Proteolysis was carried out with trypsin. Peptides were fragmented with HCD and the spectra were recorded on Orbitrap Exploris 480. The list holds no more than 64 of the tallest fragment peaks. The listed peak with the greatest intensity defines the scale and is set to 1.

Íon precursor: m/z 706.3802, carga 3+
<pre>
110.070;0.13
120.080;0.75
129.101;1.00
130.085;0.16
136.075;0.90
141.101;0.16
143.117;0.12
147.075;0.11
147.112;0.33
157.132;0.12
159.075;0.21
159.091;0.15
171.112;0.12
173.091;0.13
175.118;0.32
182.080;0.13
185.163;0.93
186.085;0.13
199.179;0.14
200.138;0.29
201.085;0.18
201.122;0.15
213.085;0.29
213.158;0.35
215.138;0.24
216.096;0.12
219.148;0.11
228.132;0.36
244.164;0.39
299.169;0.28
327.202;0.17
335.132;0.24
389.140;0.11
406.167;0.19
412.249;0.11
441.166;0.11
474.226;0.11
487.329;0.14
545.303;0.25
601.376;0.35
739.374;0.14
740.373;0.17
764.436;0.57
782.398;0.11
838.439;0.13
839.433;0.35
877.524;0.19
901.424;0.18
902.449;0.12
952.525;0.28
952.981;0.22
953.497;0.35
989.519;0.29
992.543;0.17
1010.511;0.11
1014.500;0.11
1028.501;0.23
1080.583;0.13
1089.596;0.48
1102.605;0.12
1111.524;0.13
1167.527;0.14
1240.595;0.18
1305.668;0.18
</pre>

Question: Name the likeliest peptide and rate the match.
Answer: VINLDKESEPDIYNAIKR
Estimated probability: 0.99
Close rivals: none found

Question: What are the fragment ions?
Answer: 185.16 -> a2 | 136.08 -> imm Y | 764.44 -> y6 | 1089.60 -> y9 | 601.38 -> y5 | 213.16 -> b2 | 175.12 -> y1 | 200.14 -> y3-NH3^2 | 299.17 -> internal NAI | 545.30 -> y9^2 | 952.98 -> y16^2 | 877.52 -> y7 | 1305.67 -> y11 | 1240.60 -> b11 | 327.20 -> b3 | 992.54 -> y8 | 487.33 -> y4 | 1010.51 -> b9-H2O

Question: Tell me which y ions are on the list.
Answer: y1, y4, y5, y6, y7, y8, y9, y11 and y16.

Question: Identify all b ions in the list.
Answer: b2, b3 and b11.

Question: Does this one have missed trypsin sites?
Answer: 2, namely after K6 and K17.

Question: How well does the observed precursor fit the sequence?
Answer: Taking 706.3794 as the calculated m/z, the error equals +1.1 ppm.